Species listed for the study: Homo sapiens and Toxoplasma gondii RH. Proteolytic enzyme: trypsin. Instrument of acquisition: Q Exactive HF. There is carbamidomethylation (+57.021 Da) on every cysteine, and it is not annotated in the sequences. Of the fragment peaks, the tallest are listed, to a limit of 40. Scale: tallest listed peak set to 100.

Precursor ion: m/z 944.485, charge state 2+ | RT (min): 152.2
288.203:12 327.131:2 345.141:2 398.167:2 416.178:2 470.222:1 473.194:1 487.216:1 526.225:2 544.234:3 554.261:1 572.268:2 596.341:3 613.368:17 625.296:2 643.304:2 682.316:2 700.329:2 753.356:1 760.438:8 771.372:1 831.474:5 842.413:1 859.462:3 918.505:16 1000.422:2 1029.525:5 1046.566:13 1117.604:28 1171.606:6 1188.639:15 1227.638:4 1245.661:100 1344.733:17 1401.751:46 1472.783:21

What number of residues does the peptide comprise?
It has 20 residues.

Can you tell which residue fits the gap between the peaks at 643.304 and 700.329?
Observed 57.025, residue mass 57.021, matched to glycine (G).

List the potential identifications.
{"AADSAAGVGAAQSAFPIDLR": "firm, 99%"}

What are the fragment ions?
288.203 = y2; 327.131 = b4-18; 345.141 = b4; 398.167 = b5-18; 416.178 = b5; 487.216 = b6; 526.225 = b7-18; 544.234 = b7; 596.341 = y5-17; 613.368 = y5; 625.296 = b8-18; 643.304 = b8; 682.316 = b9-18; 700.329 = b9; 753.356 = b10-18; 760.438 = y6; 771.372 = b10; 831.474 = y7; 918.505 = y8; 1046.566 = y9; 1117.604 = y10; 1171.606 = y11-17; 1188.639 = y11; 1245.661 = y12; 1344.733 = y13; 1401.751 = y14; 1472.783 = y15

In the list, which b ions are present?
b4, b5, b6, b7, b8, b9 and b10.

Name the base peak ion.
The ion y12 gives the peak at m/z 1245.661; it corresponds to the last 12 residues (GAAQSAFPIDLR), charge 1+.

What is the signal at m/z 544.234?
m/z 544.234 represents b7, namely the first 7 residues (AADSAAG), charge 1+.